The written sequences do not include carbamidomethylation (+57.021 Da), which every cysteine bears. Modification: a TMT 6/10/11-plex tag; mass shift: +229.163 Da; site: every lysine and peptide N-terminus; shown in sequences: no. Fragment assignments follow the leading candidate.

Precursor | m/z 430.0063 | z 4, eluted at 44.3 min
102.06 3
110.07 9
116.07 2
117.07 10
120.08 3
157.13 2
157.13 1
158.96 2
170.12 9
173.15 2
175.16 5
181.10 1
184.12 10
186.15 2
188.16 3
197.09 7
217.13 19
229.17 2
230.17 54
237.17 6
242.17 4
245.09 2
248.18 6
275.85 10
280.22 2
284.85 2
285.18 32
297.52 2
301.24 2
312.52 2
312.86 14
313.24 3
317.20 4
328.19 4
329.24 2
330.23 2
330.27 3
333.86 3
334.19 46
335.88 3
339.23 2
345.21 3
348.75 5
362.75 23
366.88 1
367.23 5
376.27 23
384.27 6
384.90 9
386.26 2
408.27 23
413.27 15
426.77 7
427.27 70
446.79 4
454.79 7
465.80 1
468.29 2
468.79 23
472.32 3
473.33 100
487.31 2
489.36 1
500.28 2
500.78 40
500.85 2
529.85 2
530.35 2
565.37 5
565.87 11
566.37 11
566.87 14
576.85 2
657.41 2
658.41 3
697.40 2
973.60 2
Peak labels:
102.06,Imm-E
110.07,Imm-H
120.08,Imm-F
184.12,b1 2+
230.17,cleaved tag
237.17,y2 2+
242.17,b2 3+
245.09,internal-M[Oxidation]P
285.18,b3 3+
334.19,b4 3+
339.23,a1
362.75,b2 2+
367.23,b1
376.27,y1
427.27,b3 2+
473.33,y2
487.31,internal-KE
500.78,b4 2+
What it could be:
1) HKEM[Oxidation]PFPK, probability 0.95
PTMs: oxidation on M4; Theoretical neutral mass: 1716.0001 Da; Explained intensity: 59%; Cleavages seen: 6 of 7; Source protein: Beta-casein (CSN2, P02666); Measured neutral mass: 1715.996 Da

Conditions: Source organism: Mus musculus. Experimental condition: material: CD4+ T cell blasts; extract: streptavidin affinity purification; mixed: p110δ-AviTag vs control pull-down, unstimulated vs TCR-stimulated. Enzyme used for proteolysis: trypsin. For these measurements the instrument was Q Exactive Plus and fragmentation was done by HCD.